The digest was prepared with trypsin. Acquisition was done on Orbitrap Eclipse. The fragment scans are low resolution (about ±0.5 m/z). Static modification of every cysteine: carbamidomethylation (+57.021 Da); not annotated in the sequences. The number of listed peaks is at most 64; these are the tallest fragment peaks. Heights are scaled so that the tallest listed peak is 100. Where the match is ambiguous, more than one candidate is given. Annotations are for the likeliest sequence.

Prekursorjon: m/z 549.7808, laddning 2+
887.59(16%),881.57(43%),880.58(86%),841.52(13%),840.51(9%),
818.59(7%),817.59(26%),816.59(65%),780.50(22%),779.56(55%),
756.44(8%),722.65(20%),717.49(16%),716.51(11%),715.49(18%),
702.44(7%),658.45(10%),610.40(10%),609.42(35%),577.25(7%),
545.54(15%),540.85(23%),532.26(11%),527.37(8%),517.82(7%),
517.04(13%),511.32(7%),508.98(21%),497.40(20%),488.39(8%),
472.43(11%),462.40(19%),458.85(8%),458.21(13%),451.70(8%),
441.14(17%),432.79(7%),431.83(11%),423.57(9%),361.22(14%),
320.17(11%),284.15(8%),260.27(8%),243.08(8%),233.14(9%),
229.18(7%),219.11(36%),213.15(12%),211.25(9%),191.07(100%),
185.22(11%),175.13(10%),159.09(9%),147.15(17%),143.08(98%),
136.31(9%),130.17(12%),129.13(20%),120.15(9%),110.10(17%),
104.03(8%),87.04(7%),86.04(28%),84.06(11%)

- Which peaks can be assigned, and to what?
  y1 +K at 147.15, y2 +L at 260.27, y3 +T at 361.22, y4 +T at 462.40, y5 +M(+15.99) at 609.42, y7 +GL at 779.56, y8 +T at 880.58, b2 +SM at 219.11, b3 +T at 320.17, y1-H2O at 129.13, a2 at 191.07, p-H2O++ at 540.85, Imm-L/I at 86.04, Imm-M at 104.03, y5 iso1 at 610.40, y7 iso1 at 780.50, y8 iso1 at 881.57

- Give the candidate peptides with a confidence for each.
  SMTGLM(+15.99)TTLK
Match confidence: very strong, 99%